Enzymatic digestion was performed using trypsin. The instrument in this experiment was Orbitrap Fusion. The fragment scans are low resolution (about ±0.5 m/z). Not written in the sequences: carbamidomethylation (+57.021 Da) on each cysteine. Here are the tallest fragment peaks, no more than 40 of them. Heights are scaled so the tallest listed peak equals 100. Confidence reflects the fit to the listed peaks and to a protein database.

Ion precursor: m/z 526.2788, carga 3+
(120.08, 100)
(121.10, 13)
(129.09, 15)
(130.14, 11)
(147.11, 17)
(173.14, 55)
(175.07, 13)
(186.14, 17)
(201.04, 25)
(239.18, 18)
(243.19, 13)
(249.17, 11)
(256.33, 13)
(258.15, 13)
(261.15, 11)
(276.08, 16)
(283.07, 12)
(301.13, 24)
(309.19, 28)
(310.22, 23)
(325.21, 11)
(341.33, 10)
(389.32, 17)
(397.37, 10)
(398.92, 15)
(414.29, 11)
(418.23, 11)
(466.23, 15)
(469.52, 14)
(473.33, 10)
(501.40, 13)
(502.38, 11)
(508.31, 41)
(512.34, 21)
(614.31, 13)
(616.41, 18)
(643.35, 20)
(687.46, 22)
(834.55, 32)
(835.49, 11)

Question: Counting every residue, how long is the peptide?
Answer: 14 residues in total.

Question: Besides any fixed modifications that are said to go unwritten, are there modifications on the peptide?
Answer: Negative.

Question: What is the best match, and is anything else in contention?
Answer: SIQGDIEFANILEK, 0.99

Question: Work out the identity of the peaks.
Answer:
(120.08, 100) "imm(F)"
(121.10, 13) "unknown"
(129.09, 15) "unknown"
(130.14, 11) "unknown"
(147.11, 17) "y1"
(173.14, 55) "a2"
(175.07, 13) "unknown"
(186.14, 17) "unknown"
(201.04, 25) "unknown"
(239.18, 18) "unknown"
(243.19, 13) "unknown"
(249.17, 11) "unknown"
(256.33, 13) "unknown"
(258.15, 13) "y2-H2O"
(261.15, 11) "unknown"
(276.08, 16) "y2"
(283.07, 12) "unknown"
(301.13, 24) "unknown"
(309.19, 28) "unknown"
(310.22, 23) "unknown"
(325.21, 11) "unknown"
(341.33, 10) "unknown"
(389.32, 17) "y3"
(397.37, 10) "unknown"
(398.92, 15) "unknown"
(414.29, 11) "unknown"
(418.23, 11) "unknown"
(466.23, 15) "unknown"
(469.52, 14) "unknown"
(473.33, 10) "unknown"
(501.40, 13) "b5"
(502.38, 11) "y4"
(508.31, 41) "unknown"
(512.34, 21) "unknown"
(614.31, 13) "b6"
(616.41, 18) "y5"
(643.35, 20) "unknown"
(687.46, 22) "y6"
(834.55, 32) "y7"
(835.49, 11) "y7 iso1"

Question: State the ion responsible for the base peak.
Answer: m/z 120.08, ion imm(F), the immonium ion of phenylalanine.

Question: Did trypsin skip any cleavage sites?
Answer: Zero missed sites.